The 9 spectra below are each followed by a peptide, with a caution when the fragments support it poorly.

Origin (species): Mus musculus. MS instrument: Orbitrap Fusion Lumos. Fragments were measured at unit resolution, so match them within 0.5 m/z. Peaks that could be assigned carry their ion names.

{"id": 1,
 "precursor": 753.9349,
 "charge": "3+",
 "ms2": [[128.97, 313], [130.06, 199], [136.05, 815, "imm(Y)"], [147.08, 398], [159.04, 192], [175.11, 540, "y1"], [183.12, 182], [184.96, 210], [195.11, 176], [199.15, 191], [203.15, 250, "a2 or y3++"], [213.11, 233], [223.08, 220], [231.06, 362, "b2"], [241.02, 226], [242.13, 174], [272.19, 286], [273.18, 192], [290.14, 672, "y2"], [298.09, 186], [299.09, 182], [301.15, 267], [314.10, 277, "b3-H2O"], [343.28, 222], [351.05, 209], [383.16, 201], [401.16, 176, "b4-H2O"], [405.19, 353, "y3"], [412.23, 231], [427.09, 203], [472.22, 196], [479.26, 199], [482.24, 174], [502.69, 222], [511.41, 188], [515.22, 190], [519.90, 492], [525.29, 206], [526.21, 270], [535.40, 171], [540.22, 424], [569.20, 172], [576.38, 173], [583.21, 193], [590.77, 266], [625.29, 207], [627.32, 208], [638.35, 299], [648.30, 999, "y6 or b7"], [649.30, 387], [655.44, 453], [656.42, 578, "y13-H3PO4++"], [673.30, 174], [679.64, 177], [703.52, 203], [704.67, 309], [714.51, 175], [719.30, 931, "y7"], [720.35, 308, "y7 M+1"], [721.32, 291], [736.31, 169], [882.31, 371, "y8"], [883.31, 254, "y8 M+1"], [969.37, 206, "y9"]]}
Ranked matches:
#1 DDTSAASSDSDS[Phospho]ASYAGADDDR isolated at M+1 (20%)
#2 DDT[Phospho]SAASSDSDSASYAGADDDR isolated at M+1 (20%)
#3 DDTSAAS[Phospho]SDSDSASYAGADDDR isolated at M+1 (15%)
#4 DDTSAASSDS[Phospho]DSASYAGADDDR isolated at M+1 (15%)
Localization is not certain.

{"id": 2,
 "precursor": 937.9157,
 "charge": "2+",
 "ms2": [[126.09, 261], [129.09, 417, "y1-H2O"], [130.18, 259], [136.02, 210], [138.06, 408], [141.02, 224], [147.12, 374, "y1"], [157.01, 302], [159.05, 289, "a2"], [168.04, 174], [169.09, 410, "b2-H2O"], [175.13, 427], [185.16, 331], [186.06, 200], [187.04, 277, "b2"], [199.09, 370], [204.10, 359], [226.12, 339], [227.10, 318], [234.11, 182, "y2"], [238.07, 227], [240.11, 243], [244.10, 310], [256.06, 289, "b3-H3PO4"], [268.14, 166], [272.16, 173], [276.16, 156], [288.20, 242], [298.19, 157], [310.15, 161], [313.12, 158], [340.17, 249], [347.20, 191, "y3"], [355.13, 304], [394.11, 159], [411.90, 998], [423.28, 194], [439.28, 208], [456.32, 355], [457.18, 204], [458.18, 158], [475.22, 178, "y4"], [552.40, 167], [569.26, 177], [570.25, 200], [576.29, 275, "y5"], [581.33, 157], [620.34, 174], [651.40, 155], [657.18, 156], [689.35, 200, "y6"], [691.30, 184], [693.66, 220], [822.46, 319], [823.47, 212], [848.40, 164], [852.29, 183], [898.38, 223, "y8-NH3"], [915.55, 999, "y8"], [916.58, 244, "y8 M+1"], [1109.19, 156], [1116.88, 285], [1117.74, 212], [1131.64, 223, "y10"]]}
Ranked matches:
#1 VSS[Phospho]SSSESEPELTQLSK (25%)
#2 VS[Phospho]SSSSESEPELTQLSK (20%)
#3 VSSS[Phospho]SSESEPELTQLSK (20%)
#4 VSSSSS[Phospho]ESEPELTQLSK (15%)
Localization is not certain.

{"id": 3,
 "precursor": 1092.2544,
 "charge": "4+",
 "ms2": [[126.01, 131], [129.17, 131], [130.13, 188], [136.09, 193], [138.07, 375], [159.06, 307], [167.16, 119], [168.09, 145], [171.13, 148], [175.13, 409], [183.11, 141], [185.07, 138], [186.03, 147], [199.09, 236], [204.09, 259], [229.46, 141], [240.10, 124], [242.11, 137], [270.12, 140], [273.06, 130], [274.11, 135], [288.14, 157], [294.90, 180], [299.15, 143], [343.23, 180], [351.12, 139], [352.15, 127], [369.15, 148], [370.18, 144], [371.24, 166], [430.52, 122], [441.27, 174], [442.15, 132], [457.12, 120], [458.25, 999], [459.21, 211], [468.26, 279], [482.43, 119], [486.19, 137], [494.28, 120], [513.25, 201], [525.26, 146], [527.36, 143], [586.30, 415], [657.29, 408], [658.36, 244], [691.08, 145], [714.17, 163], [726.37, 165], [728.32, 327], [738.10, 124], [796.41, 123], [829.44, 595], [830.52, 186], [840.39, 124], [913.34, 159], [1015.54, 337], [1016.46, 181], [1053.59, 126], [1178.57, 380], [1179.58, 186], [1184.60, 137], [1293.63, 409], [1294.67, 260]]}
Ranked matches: not identified

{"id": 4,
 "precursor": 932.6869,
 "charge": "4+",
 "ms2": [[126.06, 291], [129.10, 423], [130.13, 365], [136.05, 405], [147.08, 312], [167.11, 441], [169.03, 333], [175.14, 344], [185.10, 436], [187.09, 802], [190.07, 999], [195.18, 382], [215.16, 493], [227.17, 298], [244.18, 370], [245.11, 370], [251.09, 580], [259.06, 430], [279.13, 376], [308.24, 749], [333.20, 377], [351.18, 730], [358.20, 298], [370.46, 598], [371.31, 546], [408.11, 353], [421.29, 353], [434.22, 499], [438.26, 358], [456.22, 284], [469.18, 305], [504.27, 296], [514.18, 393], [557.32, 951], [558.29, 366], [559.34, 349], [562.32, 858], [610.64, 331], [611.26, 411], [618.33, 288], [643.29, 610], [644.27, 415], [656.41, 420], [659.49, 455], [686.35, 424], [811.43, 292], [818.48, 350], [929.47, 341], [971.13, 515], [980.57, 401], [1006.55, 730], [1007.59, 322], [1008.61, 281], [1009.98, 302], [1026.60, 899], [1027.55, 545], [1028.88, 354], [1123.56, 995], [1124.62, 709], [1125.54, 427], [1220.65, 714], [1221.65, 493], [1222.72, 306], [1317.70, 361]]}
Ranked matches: none found

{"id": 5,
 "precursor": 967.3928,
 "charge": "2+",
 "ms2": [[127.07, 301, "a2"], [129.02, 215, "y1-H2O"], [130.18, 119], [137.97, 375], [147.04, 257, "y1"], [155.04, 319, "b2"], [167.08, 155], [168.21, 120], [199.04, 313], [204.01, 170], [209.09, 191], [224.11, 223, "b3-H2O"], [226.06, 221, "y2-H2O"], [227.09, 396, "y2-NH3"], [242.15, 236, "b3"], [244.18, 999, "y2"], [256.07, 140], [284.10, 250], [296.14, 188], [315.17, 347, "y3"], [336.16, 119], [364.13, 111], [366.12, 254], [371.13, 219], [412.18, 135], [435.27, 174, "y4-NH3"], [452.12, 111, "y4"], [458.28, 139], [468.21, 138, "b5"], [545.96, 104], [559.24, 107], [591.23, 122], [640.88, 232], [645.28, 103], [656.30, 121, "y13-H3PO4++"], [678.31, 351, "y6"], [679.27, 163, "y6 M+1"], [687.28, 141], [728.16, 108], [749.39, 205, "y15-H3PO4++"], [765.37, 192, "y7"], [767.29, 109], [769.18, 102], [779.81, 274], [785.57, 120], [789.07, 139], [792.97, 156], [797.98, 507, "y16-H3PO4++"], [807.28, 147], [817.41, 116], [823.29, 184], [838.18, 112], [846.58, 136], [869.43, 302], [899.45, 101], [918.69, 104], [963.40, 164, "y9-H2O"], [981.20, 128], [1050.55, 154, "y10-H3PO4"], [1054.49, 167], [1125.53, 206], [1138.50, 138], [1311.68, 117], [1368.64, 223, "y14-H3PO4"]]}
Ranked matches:
#1 GPSPEGSSSS[Phospho]ESSPEHAPK (35%)
#2 GPSPEGSSSSES[Phospho]SPEHAPK (30%)
#3 GPSPEGSSSSESS[Phospho]PEHAPK (20%)
#4 GPSPEGSS[Phospho]SSESSPEHAPK (5%)
Localization is not certain.

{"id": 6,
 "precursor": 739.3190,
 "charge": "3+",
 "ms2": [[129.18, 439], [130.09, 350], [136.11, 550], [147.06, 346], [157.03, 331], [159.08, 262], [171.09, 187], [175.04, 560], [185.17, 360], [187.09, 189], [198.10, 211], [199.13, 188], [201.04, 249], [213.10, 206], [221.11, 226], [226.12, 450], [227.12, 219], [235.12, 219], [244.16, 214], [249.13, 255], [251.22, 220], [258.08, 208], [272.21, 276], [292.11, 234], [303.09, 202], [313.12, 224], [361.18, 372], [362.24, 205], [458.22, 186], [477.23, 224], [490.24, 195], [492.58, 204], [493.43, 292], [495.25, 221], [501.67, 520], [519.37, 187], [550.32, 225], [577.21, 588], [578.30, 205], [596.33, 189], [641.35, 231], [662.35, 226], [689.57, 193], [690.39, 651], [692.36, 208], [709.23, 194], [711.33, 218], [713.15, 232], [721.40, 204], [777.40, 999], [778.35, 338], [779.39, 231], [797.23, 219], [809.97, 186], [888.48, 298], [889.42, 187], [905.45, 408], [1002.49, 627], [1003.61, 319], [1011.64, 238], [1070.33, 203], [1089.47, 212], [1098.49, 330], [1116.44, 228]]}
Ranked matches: unidentified

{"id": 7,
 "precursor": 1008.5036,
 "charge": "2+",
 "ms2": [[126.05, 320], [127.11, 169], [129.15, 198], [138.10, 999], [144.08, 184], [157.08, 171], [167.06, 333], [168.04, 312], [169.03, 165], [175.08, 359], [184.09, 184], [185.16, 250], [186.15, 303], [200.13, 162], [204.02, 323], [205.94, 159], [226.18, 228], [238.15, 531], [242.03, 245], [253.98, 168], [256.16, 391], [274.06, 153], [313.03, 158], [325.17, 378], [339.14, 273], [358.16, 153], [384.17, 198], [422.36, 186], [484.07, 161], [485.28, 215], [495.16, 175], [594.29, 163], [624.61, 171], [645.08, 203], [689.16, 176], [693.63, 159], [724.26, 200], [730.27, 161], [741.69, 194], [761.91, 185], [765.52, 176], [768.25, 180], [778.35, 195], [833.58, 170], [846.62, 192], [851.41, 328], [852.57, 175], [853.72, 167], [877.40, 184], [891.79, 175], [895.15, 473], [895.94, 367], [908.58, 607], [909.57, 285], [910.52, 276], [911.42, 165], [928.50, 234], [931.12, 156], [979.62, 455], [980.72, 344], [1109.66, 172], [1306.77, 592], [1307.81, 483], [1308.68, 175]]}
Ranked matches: no reliable match

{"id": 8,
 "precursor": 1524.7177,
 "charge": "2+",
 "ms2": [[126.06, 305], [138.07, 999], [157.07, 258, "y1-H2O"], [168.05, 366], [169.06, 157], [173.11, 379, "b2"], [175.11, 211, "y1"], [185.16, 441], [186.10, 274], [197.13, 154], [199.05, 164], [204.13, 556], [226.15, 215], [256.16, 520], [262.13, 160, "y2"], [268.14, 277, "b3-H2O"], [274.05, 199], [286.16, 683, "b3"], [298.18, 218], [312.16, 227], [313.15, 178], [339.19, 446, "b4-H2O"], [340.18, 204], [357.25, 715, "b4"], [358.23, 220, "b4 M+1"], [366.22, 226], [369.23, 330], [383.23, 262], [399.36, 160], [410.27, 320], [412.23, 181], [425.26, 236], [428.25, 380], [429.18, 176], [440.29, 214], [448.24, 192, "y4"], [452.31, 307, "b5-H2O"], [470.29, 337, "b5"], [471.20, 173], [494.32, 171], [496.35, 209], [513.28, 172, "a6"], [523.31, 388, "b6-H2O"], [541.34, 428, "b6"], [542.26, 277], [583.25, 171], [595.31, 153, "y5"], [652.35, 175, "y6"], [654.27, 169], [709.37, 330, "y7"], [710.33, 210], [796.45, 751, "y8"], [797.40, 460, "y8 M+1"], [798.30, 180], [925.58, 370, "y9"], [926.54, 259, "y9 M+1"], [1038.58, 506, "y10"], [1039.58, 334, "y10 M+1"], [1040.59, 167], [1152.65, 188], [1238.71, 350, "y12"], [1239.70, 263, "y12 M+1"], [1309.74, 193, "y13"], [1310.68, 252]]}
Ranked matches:
#1 TALALAIT[Phospho]DSELSDEEASILESGGFSVSR (40%)
#2 TALALAITDSELS[Phospho]DEEASILESGGFSVSR (30%)
#3 TALALAITDS[Phospho]ELSDEEASILESGGFSVSR (25%)
Localization is not certain.

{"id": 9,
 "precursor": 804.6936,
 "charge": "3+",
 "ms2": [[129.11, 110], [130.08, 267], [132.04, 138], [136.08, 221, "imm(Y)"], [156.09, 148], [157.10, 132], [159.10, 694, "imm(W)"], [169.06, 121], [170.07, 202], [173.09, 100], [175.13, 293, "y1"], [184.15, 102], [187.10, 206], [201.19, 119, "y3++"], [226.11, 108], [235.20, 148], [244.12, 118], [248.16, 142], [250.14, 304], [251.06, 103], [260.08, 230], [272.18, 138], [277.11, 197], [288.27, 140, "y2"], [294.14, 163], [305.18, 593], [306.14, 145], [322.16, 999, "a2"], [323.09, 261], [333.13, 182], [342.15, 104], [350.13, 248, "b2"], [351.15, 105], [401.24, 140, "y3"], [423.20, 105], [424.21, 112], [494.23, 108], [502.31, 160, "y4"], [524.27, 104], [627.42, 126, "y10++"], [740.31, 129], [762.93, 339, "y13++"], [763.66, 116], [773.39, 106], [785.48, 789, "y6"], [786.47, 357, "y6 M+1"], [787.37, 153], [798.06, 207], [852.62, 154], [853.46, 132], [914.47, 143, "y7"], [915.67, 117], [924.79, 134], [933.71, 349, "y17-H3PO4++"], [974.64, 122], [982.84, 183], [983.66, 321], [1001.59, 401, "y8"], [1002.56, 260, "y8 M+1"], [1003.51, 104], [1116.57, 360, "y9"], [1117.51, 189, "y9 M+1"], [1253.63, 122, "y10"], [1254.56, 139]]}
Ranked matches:
#1 WYVGSQS[Phospho]PSSHDSEPWTILR (80%)
#2 WYVGS[Phospho]QSPSSHDSEPWTILR (15%)
Localization is not certain.